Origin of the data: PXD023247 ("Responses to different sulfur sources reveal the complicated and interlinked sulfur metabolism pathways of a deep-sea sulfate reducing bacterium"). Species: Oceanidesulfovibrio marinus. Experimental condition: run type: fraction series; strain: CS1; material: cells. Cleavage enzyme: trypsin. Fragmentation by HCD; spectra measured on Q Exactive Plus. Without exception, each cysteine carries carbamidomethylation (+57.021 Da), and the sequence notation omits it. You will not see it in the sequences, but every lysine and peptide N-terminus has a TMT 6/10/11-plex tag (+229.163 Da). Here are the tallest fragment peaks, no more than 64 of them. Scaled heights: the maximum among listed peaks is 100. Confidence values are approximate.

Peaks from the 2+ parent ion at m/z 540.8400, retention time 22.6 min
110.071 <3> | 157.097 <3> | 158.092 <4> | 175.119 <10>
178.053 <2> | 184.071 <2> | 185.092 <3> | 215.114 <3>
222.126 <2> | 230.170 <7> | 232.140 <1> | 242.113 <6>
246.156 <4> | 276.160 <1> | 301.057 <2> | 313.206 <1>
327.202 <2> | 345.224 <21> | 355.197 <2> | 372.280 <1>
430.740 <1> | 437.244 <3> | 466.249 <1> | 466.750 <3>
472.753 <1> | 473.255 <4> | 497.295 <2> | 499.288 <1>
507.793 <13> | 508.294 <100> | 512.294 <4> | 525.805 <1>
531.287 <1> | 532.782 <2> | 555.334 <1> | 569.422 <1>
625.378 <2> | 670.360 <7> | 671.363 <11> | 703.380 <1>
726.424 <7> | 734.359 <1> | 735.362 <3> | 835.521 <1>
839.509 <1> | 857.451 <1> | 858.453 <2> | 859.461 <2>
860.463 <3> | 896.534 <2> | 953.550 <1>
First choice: ILLHEAR (prob. 90%)
Modified residues: only the fixed ones | Formula: C46[13C]4H86N13[15N]O12 | Precursor error: +0.0 ppm | Matched intensity: 11% | Precursor neutral mass: 1079.665 Da
Explained peaks:
110.071: Imm-H
158.092: y1-17
175.119: y1
230.170: cleaved tag
246.156: y2
569.422: b3
835.521: b5